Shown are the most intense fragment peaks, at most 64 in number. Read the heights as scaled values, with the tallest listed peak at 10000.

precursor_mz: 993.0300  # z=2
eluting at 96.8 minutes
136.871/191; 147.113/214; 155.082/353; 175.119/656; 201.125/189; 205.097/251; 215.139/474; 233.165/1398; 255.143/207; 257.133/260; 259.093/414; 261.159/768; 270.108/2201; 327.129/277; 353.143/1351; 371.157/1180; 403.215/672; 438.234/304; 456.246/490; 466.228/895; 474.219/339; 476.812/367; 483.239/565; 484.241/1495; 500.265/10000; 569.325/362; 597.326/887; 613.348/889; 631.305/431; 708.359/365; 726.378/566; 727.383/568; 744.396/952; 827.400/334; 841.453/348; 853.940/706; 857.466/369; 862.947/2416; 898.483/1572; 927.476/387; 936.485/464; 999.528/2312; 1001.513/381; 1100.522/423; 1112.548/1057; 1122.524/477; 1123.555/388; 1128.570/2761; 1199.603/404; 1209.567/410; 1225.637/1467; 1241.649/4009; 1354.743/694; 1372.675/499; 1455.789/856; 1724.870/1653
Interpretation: IFPGDTILETGEVIPPMR [99%]
Modified residues: none
Share of listed intensity explained: 77%
Backbone bonds with an ion: 13 of 17
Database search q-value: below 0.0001
Protein's organism: Mus musculus
Observed mass: 1984.045 Da
Marked peaks:
175.119: y1
403.215: y3
500.265: y4
613.348: y5
841.453: y7
898.483: y8
999.528: y9
1128.570: y10
1241.649: y11
1354.743: y12
1455.789: y13
1724.870: y16
862.947: y16²⁺
936.485: y17²⁺
261.159: b2
631.305: b6
744.396: b7
857.466: b8
1372.675: b13
483.239: y4-NH3
853.940: y16-H2O²⁺
927.476: y17-H2O²⁺
726.378: b7-H2O
233.165: a2
155.082: PG internal
215.139: TI internal
270.108: PGD internal
371.157: PGDT internal
484.241: PGDTI internal
597.326: PGDTIL internal

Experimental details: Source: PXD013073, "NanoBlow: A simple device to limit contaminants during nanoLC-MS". The sample was prepared from Mus musculus. Experimental condition: material: brain tryptic digest; dose: 100 ng peptide injected. Proteins were proteolysed with trypsin. Setup: Q Exactive, HCD.